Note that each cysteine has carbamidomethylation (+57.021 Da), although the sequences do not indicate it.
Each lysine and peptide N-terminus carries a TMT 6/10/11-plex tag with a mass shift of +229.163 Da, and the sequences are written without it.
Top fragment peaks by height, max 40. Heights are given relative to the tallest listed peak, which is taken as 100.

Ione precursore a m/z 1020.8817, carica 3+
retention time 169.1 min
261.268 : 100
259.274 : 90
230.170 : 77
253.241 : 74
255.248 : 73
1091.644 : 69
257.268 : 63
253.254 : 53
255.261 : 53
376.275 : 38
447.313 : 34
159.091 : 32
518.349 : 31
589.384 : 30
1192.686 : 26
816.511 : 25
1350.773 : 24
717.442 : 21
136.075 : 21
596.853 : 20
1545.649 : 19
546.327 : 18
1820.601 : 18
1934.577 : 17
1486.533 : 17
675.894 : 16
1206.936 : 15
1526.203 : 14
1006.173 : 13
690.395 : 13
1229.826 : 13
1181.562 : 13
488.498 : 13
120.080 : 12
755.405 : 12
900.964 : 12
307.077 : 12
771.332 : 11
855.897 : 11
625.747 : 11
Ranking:
1. EKLFDTWMYQESDLVQAAAK | 0.99
Monoisotopic mass: 3059.6246 Da
Precursor error: -0.4 ppm
Matched intensity: 39%
Bond coverage: 10 of 19
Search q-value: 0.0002
Protein match: Acyl-coenzyme A oxidase (MGAL_10B014494, A0A8B6F498)
Neutral mass: 3059.623 Da
Order taken from the database: E1-D5, W7-M8, Y9-Q10, E11-L14
Fragment assignments:
261.268 : 100 = ?
259.274 : 90 = ?
230.170 : 77 = cleaved tag
253.241 : 74 = ?
255.248 : 73 = ?
1091.644 : 69 = b5
257.268 : 63 = ?
253.254 : 53 = ?
255.261 : 53 = ?
376.275 : 38 = y1
447.313 : 34 = y2
159.091 : 32 = imm W
518.349 : 31 = y3
589.384 : 30 = y4
1192.686 : 26 = b6
816.511 : 25 = y6
1350.773 : 24 = ?
717.442 : 21 = y5
136.075 : 21 = imm Y
596.853 : 20 = b6 2+
1545.649 : 19 = ?
546.327 : 18 = b5 2+
1820.601 : 18 = ?
1934.577 : 17 = ?
1486.533 : 17 = ?
675.894 : 16 = ?
1206.936 : 15 = ?
1526.203 : 14 = ?
1006.173 : 13 = ?
690.395 : 13 = ?
1229.826 : 13 = ?
1181.562 : 13 = ?
488.498 : 13 = ?
120.080 : 12 = imm F
755.405 : 12 = b8 2+
900.964 : 12 = b10 2+
307.077 : 12 = ?
771.332 : 11 = ?
855.897 : 11 = ?
625.747 : 11 = ?

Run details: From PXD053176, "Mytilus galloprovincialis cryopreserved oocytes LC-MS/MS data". The sample was sourced from Mytilus galloprovincialis. Conditions of this sample: material: oocytes; multiplexed conditions: seawater control, DMSO 1.5 M, ethylene glycol 1.5 M, each cryoprotectant with flash freezing or monitored slow freezing; fraction: 5. Proteolysis: trypsin. Spectrometer: LTQ Orbitrap Elite.